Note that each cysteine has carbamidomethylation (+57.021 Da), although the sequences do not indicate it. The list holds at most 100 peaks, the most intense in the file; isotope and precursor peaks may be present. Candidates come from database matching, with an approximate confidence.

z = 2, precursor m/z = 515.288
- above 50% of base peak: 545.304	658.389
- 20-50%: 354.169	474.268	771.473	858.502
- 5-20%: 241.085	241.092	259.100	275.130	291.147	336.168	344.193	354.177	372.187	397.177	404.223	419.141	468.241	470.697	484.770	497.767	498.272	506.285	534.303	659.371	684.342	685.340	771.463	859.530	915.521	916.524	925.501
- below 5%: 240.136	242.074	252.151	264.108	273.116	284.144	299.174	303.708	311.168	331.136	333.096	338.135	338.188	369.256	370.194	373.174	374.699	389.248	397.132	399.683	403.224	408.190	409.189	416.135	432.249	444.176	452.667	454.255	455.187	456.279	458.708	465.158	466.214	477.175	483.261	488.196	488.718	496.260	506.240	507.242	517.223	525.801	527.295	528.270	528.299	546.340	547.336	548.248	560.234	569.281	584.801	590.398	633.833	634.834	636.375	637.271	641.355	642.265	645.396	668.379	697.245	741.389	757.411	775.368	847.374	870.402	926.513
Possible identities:
1) NGSLLAAIDR (99%)
Mods: none | Elemental formula: C43H76N14O15 | Matched intensity: 51% | Protein: DNA mismatch repair protein MutS (mutS, Q9AC54) | Location: 304-313 | Organism: Caulobacter vibrioides | Observed mass: 1028.561 Da | Stretches of unproven order: I8-R10
Annotated peaks:
658.389: y6
545.304: y5
474.268: y4
858.502: y8
771.473: y7
354.177: b4-H2O
506.285: precursor-H2O++
259.100: b3
468.241: b5-NH3
915.521: y9
344.193: a4
372.187: b4
916.524: y9 13C
241.092: b3-H2O
242.074: b3-NH3
403.224: y3
273.116: y2-NH3
641.355: y6-NH3
528.270: y5-NH3
527.295: y5-H2O

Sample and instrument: Origin (species): Caulobacter vibrioides NA1000. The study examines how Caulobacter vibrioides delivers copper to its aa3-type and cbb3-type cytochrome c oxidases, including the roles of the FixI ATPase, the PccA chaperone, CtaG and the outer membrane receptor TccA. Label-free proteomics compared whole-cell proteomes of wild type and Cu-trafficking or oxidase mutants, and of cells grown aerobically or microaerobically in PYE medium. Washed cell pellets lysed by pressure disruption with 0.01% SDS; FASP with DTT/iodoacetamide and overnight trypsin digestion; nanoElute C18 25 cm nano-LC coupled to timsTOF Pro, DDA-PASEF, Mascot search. Experimental condition: strain: NA1000; material: whole cells. Enzyme used for proteolysis: trypsin. Instrument used: timsTOF Pro.